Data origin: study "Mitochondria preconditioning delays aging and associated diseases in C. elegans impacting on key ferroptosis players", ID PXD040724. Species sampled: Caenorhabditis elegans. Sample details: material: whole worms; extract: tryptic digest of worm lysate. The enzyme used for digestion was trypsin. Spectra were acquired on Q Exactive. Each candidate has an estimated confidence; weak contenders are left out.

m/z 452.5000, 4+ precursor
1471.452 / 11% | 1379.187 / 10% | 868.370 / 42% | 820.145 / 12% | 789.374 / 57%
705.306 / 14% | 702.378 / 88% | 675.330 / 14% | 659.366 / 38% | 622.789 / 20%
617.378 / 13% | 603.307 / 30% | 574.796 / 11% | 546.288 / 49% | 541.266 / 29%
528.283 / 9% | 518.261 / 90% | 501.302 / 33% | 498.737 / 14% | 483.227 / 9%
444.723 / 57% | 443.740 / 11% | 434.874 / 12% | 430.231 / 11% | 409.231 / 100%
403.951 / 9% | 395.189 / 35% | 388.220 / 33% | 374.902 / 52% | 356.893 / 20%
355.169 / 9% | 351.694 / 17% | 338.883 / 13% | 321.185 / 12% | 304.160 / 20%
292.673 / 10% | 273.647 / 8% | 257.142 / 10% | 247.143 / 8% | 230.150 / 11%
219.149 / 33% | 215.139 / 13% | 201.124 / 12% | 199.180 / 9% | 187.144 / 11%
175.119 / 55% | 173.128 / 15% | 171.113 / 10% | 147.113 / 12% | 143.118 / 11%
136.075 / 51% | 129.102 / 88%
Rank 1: KTTGITGLFVNEHPHR
How sure: 90%
Modifications: none | Molecular formula: C80H127N25O23 | Theoretical neutral mass: 1805.9537 Da | Cleavages seen: 12 of 15 | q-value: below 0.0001 | From protein: Probable NADH dehydrogenase [ubiquinone] 1 alpha subcomplex subunit 5 (ndua-5, Q18359)
Assigned peaks:
175.119  y1 +R
409.231  y3 +PH
546.288  y4 +H
273.647  y4^2
675.330  y5 +E
789.374  y6 +N
395.189  y6^2
444.723  y7^2 +V
518.261  y8^2 +F
574.796  y9^2 +L
603.307  y10^2 +G
230.150  b2 +KT
388.220  b4 +TG
501.302  b5 +I
659.366  b7 +TG
292.673  b6-H2O^2
321.185  b7-H2O^2
143.118  internal GI-CO
171.113  internal GI
187.144  internal IT-CO
215.139  internal IT
219.149  internal FV-CO
247.143  internal FV